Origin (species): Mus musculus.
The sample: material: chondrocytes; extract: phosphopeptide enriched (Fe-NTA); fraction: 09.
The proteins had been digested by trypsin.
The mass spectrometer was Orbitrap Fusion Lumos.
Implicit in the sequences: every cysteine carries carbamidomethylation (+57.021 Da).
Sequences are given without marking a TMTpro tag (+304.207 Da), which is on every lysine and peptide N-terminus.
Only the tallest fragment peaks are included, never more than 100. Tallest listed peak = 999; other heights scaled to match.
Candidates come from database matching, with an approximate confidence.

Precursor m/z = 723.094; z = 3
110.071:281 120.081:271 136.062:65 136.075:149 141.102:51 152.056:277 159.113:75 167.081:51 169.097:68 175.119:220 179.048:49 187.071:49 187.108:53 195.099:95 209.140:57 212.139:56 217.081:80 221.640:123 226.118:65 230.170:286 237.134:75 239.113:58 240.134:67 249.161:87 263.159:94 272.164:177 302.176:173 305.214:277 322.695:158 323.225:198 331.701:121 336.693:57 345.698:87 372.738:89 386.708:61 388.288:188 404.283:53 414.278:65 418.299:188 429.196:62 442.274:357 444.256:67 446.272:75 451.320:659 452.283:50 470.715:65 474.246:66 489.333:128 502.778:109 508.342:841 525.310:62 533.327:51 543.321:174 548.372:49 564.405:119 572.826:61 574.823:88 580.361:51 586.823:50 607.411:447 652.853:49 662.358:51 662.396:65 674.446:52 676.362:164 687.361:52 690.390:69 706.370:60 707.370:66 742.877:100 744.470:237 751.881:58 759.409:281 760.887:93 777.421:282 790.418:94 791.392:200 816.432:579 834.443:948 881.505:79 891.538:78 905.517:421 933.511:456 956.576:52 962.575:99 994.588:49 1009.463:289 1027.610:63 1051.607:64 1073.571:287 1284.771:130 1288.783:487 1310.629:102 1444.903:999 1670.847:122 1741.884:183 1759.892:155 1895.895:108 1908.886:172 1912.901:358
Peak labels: 451.32 is y1; 607.41 is y2; 744.47 is y3; 372.74 is y3(2+); 891.54 is y4; 446.27 is y4(2+); 110.07 is imm(H); 120.08 is imm(F)
Top hit: SICLLGSLQFHRK
Posterior probability: 90%
Matched intensity: 13%
Bonds covered: 4 of 12
Protein: Regulator of G-protein signaling 7-binding protein (Rgs7bp, Q8BQP9)
Protein's organism: Mus musculus
Observed mass: 2166.260 Da
Stretches of unproven order: S1-Q9